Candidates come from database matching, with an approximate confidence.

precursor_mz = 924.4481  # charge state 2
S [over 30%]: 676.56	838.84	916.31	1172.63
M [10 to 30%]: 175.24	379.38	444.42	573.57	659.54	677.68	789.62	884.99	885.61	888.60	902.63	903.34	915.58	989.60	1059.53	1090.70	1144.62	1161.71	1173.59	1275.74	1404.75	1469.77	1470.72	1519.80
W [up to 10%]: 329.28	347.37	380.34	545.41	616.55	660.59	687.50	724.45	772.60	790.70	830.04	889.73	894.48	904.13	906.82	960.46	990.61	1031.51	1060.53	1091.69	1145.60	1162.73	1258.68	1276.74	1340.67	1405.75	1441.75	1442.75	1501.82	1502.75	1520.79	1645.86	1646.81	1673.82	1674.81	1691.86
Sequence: GDRDENATTVIPAEGFR [0.99]
Modified residues: none | Formula: C77H122N24O29 | Mass error: +0.4 ppm | Backbone bonds with an ion: 13 of 16 | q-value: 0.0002
Peak assignments: 838.84 (y_15++) | 676.56 (y_6+) | 1172.63 (b_11+) | 379.38 (y_3+) | 1469.77 (b_14+) | 1275.74 (y_12+) | 1173.59 (b_11+ iso1) | 915.58 (prec-H2O++) | 1144.62 (a_11+ or y_11-NH3+) | 1090.70 (y_10+) | 789.62 (y_7+) | 1059.53 (b_10+) | 1470.72 (b_14+ iso1) | 1404.75 (y_13+) | 989.60 (y_9+) | 444.42 (b_4+) | 1161.71 (y_11+) | 175.24 (y_1+) | 677.68 (y_6+ iso1) | 888.60 (y_8+) | 1519.80 (y_14+) | 1276.74 (y_12+ iso1) | 1405.75 (y_13+ iso1) | 1673.82 (b_16+) | 1091.69 (y_10+ iso1) | 1520.79 (y_14+ iso1) | 329.28 (b_3+) | 1645.86 (a_16+) | 1441.75 (a_14+) | 1674.81 (b_16+ iso1) | 1031.51 (a_10+) | 687.50 (b_6+) | 1162.73 (y_11+ iso1) | 1060.53 (b_10+ iso1) | 1501.82 (y_14-H2O+) | 790.70 (y_7+ iso1) | 990.61 (y_9+ iso1) | 380.34 (y_3+ iso1) | 1258.68 (y_12-NH3+) | 960.46 (b_9+) | 1340.67 (b_13+) | 772.60 (y_7-NH3+) | 545.41 (a_5+) | 889.73 (y_8+ iso1)

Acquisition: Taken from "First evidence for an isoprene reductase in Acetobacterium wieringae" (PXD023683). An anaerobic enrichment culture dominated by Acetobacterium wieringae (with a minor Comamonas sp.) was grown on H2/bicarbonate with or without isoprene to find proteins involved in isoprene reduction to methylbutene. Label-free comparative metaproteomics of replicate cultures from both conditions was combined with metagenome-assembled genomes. Recorded for this sample: organism: enrichment culture (Acetobacterium wieringae and Comamonas sp.); material: cells; medium: H2/bicarbonate minimal medium; treatment: no isoprene; time: 10 days. Peptides were generated by digestion with trypsin. Fragmentation by HCD; spectra measured on Orbitrap Fusion Lumos. The fragment scans are low resolution (about ±0.5 m/z).